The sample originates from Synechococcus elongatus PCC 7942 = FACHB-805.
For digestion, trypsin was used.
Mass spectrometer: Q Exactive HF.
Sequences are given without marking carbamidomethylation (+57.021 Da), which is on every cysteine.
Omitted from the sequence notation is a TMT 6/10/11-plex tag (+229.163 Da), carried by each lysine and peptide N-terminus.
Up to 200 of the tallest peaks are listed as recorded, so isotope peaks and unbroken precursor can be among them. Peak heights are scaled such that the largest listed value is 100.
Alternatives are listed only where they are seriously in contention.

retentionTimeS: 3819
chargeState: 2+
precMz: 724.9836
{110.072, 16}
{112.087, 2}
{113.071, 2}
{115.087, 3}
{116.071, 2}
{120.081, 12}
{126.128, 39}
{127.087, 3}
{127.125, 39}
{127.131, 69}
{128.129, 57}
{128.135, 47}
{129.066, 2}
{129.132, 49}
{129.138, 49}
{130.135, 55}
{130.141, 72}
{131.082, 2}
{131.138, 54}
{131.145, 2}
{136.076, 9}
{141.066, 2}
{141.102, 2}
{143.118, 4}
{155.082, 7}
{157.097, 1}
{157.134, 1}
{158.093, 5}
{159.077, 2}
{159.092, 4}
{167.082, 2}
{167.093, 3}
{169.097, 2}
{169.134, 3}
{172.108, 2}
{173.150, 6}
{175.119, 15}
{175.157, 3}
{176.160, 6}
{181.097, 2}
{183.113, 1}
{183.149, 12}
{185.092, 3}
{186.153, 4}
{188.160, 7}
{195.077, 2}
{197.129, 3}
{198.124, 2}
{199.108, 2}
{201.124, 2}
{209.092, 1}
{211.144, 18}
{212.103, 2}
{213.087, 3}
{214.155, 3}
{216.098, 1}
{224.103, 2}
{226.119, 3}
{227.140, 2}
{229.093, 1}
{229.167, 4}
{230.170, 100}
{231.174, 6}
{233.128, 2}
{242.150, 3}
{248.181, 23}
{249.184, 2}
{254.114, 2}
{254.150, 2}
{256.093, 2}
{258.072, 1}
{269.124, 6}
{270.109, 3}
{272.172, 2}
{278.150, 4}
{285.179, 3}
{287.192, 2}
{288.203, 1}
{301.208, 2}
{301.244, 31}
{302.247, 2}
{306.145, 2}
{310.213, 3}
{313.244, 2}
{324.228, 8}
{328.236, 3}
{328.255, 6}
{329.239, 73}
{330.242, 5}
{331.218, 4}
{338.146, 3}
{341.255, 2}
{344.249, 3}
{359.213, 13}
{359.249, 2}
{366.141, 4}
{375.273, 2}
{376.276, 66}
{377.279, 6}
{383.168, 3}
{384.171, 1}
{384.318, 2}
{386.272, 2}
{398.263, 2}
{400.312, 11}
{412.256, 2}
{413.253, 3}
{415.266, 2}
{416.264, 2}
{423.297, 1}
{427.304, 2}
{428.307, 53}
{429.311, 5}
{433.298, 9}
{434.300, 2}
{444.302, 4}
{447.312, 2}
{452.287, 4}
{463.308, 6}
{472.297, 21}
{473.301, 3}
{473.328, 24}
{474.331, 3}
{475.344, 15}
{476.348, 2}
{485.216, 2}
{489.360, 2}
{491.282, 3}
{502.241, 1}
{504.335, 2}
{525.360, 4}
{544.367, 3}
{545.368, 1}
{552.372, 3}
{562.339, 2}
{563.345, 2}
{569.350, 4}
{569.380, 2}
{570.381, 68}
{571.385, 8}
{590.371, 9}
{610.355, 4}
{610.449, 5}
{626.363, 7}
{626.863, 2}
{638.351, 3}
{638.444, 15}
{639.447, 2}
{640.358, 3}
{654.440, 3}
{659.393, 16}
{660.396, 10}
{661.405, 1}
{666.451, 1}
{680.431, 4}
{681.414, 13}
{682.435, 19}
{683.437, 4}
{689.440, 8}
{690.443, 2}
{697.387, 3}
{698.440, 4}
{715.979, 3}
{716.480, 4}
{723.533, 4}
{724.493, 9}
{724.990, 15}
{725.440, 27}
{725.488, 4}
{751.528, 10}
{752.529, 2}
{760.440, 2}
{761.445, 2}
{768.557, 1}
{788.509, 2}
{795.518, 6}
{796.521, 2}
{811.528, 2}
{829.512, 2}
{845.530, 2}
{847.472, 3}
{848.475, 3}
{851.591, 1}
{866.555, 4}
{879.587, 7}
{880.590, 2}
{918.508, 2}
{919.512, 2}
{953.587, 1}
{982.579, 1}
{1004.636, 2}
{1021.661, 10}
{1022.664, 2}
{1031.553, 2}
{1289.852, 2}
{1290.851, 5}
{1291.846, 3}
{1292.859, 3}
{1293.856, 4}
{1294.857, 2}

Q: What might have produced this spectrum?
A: VVPLIQPPK
Match confidence: confident
Alternative assignments: none

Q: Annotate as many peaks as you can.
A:
- tag reporter, 126.128
- tag reporter, 127.125
- tag reporter, 127.131
- tag reporter, 128.129
- tag reporter, 128.135
- tag reporter, 129.132
- tag reporter, 129.138
- tag reporter, 130.135
- tag reporter, 130.141
- tag reporter, 131.138
- tag reporter, 131.145
- int VP-CO, 169.134
- int PL-CO, 183.149
- int VP, 197.129
- int QP-CO, 198.124
- int PL, 211.144
- int IQ-CO, 214.155
- int QP, 226.119
- cleaved tag, 230.170
- cleaved tag isotope, 231.174
- int IQ, 242.150
- a1+, 301.244
- a1+ isotope, 302.247
- int VPL, 310.213
- int PLI, 324.228
- b1+, 329.239
- b1+ isotope, 330.242
- y1-NH3+, 359.249
- y1+, 376.276
- y1+ isotope, 377.279
- a2+, 400.312
- int VPLI, 423.297
- b2+, 428.307
- b2+ isotope, 429.311
- int PLIQ, 452.287
- y2+, 473.328
- y2+ isotope, 474.331
- b3+, 525.360
- y3-H2O+, 552.372
- y3+, 570.381
- y3+ isotope, 571.385
- a4+, 610.449
- b4+, 638.444
- b4+ isotope, 639.447
- y4-H2O+, 680.431
- y4-NH3+, 681.414
- y4+, 698.440
- prec-H2O++, 715.979
- prec-H2O++ isotope, 716.480
- a5+, 723.533
- b5+, 751.528
- b5+ isotope, 752.529
- y5+, 811.528
- a6+, 851.591
- b6+, 879.587
- b6+ isotope, 880.590
- y7-NH3+, 1004.636
- y7+, 1021.661
- y7+ isotope, 1022.664